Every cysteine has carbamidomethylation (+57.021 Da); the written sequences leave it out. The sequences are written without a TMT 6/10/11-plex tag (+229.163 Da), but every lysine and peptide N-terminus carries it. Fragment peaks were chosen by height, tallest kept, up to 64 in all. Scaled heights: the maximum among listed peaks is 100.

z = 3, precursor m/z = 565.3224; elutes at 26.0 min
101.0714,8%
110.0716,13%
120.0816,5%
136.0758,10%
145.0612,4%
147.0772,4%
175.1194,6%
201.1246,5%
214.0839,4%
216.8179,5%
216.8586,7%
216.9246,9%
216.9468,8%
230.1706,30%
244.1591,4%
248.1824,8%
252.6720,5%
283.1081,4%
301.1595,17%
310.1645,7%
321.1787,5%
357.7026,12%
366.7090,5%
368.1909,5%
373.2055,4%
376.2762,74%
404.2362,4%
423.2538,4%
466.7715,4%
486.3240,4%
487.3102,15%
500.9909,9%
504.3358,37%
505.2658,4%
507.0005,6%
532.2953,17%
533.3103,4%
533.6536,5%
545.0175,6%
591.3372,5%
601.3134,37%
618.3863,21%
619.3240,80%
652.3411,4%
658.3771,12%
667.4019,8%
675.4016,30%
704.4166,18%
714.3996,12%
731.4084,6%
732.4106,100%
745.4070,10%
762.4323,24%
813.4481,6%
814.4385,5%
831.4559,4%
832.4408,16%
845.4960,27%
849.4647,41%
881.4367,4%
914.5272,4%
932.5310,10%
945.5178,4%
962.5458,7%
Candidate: SSQSLLSSGNQK
ID confidence: very high
PTMs: only the fixed ones | Elemental formula: C65[13C]8H126N18[15N]2O25 | Calculated mass: 1692.9412 Da | Matched intensity: 73% | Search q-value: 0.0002 | Neutral mass: 1692.945 Da
Fragment annotation:
mz,ion
101.0714,Imm-Q
145.0612,int(SG)
201.1246,int(SL)
230.1706,whole tag
244.1591,y(2)-NH3²⁺
252.6720,y(2)²⁺
373.2055,y(5)-NH3²⁺
376.2762,y(1)
404.2362,b(2)
486.3240,y(2)-H2O
487.3102,y(2)-NH3
504.3358,y(2)
532.2953,b(3)
601.3134,b(4)-H2O
619.3240,b(4)
658.3771,y(4)-NH3
675.4016,y(4)
704.4166,a(5)
714.3996,b(5)-H2O
732.4106,b(5)
745.4070,y(5)-NH3
762.4323,y(5)
831.4559,y(6)-H2O
832.4408,y(6)-NH3
845.4960,b(6)
849.4647,y(6)
932.5310,b(7)
945.5178,y(7)-NH3
962.5458,y(7)

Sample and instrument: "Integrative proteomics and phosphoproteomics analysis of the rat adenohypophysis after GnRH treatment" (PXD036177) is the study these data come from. Organism(s): Rattus norvegicus. Recorded for this sample: material: adenohypophysis; multiplexed conditions: negative control and GnRH (gonadorelin) treated. Enzymatic digestion was performed using trypsin. MS instrument: Q Exactive HF | fragmentation: HCD.